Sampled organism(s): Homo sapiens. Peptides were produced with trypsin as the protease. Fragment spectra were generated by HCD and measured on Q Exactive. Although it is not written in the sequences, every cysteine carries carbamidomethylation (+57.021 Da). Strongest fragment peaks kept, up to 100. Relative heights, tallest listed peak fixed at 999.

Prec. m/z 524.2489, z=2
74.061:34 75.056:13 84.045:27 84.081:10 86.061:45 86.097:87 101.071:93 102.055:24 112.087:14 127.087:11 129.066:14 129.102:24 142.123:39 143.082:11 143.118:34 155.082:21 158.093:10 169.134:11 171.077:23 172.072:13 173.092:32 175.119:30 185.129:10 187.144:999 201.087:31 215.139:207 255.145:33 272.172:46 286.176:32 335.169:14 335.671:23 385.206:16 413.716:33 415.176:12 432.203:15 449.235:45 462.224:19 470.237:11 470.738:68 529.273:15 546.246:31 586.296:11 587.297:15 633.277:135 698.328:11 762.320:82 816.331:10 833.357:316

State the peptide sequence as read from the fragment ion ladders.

At charge 2+, a precursor m/z of 524.2489 gives a neutral mass of 1046.483 Da.

y series | from C-terminus | start H2O + H+ (19.018):
y1 175.119: +156.101 = R
y2 272.172: +97.053 = P
y3 432.203: +160.031 = C(+57.02)
y4 546.246: +114.043 = N
y5 633.277: +87.031 = S
y6 762.320: +129.043 = E
y7 833.357: +71.037 = A
Between the last y ion and the whole peptide (MH+): 214.13 = a gap that fits L/I + T (order open)

b series, N-terminal end first, starting from the mass of a proton (1.007):
b2 215.139: +214.132 = a gap that fits L/I + T (order open)
b3 286.176: +71.037 = A

Reading, N- to C-terminus: (214.132 Da)AESNCPR (unresolved stretches are given as masses).

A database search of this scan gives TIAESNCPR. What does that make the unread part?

TI accounts for the 214.132 gap (calc. 214.132).
Whole peptide: calculated 1046.481 Da, measured 1046.483.

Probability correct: 99%
Labelled peaks:
74.061,a1
84.045,Imm-E-H2O
86.097,Imm-L/I
102.055,Imm-E
112.087,Imm-R-NH3
158.093,y1-NH3
173.092,internal AE-CO
175.119,y1
185.129,internal IA
187.144,a2
201.087,internal AE
215.139,b2
255.145,y2-NH3
272.172,y2
286.176,b3
415.176,y3-NH3
432.203,y3
546.246,y4
633.277,y5
762.320,y6
816.331,y7-NH3
833.357,y7